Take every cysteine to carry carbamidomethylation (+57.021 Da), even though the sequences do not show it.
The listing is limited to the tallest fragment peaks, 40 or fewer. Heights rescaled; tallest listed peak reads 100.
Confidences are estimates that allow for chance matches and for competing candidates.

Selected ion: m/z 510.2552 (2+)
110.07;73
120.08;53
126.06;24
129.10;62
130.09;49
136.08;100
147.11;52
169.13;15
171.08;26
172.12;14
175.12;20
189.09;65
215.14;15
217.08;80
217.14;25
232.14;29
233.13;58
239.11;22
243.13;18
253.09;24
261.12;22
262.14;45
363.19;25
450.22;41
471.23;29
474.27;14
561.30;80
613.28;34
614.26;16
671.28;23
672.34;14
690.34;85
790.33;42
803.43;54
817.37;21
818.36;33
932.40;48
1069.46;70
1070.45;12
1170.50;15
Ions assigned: y_1 at 175.12, y_2 at 232.14, y_4 at 474.27, y_5 at 561.30, y_6 at 690.34, y_7 at 803.43, b_2 at 217.08, y_6-H2O at 672.34, a_2 at 189.09
Candidate: SEIESLEGR
Conf.: 99%
Modifications: none
Elemental formula: C41H70N12O18
Monoisotopic mass: 1018.4931 Da
Mass error: +2.7 ppm
Backbone bonds with an ion: 6 of 8
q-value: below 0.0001
Source protein: DUF4349 domain-containing protein (FUT82_05665, A0A0B7GXD1)
Protein positions: 203-211
Another precursor seems to contribute: VPYTHDGFYSTDK (3+, m/z 510.57): y_1 at 147.11, y_2 at 262.14, y_3 at 363.19, y_4 at 450.22, y_5 at 613.28, y_7 at 817.37, y_8 at 932.40, y_9 at 1069.46, y_10 at 1170.50

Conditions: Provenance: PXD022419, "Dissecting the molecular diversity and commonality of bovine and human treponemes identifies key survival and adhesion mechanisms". The protease used was trypsin. Data acquired on Q Exactive.